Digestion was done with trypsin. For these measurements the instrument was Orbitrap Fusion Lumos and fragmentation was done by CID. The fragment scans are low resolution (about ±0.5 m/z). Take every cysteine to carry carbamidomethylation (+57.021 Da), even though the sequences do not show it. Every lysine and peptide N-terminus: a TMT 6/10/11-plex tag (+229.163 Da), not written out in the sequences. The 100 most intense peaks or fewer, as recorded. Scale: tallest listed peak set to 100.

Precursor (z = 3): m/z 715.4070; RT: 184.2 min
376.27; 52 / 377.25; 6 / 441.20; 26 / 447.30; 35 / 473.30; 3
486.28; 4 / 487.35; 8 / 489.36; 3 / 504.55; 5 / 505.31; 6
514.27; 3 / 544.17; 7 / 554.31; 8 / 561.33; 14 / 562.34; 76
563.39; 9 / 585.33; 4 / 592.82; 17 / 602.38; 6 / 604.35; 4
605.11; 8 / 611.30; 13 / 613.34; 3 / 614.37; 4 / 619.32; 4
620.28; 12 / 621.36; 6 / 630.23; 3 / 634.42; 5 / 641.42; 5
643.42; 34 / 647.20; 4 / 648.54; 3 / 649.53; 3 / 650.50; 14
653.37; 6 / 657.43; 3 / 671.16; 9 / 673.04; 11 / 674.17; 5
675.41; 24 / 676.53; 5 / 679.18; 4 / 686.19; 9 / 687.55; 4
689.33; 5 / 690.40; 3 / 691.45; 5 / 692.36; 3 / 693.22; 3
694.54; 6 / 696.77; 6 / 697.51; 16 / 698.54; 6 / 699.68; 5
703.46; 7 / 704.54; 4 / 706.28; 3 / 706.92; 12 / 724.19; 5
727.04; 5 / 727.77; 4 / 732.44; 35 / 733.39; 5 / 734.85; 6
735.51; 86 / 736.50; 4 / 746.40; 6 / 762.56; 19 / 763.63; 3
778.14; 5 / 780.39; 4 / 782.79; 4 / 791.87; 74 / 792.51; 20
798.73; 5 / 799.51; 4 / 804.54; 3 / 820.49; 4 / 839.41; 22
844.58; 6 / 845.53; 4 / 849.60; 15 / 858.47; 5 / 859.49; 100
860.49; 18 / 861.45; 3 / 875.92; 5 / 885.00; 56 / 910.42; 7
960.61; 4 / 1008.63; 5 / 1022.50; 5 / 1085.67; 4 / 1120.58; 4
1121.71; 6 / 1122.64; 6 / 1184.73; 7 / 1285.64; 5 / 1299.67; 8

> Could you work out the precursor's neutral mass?
In daltons, 2143.199, from (m/z − 1.00728) × 3.

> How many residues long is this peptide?
16 residues long.

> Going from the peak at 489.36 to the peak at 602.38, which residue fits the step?
Gap: 113.02 | Match: leucine or isoleucine (L/I) | Residue mass: 113.08

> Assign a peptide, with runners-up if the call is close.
{"QMLSGIPEVDLGIDAK": 0.99}

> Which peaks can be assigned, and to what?
| m/z | ion |
|---|---|
| 376.27 | y1 |
| 447.30 | y2 |
| 562.34 | y3 |
| 675.41 | y4 |
| 732.44 | y5 |
| 960.61 | y7 |
| 1285.64 | y10 |
| 643.42 | y10²⁺ |
| 489.36 | b2 |
| 602.38 | b3 |
| 689.33 | b4 |
| 746.40 | b5 |
| 859.49 | b6 |
| 1085.67 | b8 |
| 1184.73 | b9 |
| 592.82 | b9²⁺ |
| 1299.67 | b10 |
| 650.50 | b10²⁺ |
| 706.92 | b11²⁺ |
| 735.51 | b12²⁺ |
| 791.87 | b13²⁺ |
| 849.60 | b14²⁺ |
| 885.00 | b15²⁺ |
| 657.43 | y4-H2O |
| 585.33 | b3-NH3 |
| 377.25 | y1 iso1 |
| 563.39 | y3 iso1 |
| 676.53 | y4 iso1 |
| 733.39 | y5 iso1 |
| 860.49 | b6 iso1 |

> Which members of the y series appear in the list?
y1, y2, y3, y4, y5, y7 and y10.

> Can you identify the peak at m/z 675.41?
Peak m/z 675.41 -> y4: the last 4 residues (IDAK), charge 1+.

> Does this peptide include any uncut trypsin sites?
There are none.